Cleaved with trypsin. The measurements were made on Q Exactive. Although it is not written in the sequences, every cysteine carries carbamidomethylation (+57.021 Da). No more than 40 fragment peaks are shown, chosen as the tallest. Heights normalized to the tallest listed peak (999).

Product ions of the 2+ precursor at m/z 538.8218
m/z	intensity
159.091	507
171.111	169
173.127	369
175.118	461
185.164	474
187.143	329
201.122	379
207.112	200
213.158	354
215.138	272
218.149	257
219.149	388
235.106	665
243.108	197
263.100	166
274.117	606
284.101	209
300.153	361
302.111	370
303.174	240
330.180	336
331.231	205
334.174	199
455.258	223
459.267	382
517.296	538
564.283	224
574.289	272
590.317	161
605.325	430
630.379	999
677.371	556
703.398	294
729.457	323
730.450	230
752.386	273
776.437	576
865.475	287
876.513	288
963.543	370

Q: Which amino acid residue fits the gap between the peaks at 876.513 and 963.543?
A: Here the gap is 87.030, a match for serine (S) with its residue mass of 87.032.

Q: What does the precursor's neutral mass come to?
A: It comes to 1075.629 Da, via (m/z − 1.00728) × 2.

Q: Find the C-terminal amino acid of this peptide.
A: Residue: lysine (K).

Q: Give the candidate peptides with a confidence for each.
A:
1. ISFVIGEIAK: 99%

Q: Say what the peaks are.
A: 630.379 is y6, 517.296 is y5, 201.122 is b2, 963.543 is y9, 173.127 is a2, 300.153 is internal IGE, 330.180 is b3-H2O, 876.513 is y8, 218.149 is y2, 331.231 is y3, 334.174 is internal SFV

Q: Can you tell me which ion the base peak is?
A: The ion at m/z 630.379 is y6, corresponding to the last 6 residues (IGEIAK), charge 1+.

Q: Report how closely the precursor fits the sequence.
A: The expected m/z is 538.8211, making the error +1.2 ppm.

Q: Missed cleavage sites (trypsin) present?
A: No missed sites.

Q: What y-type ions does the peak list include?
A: y2, y3, y5, y6, y8 and y9.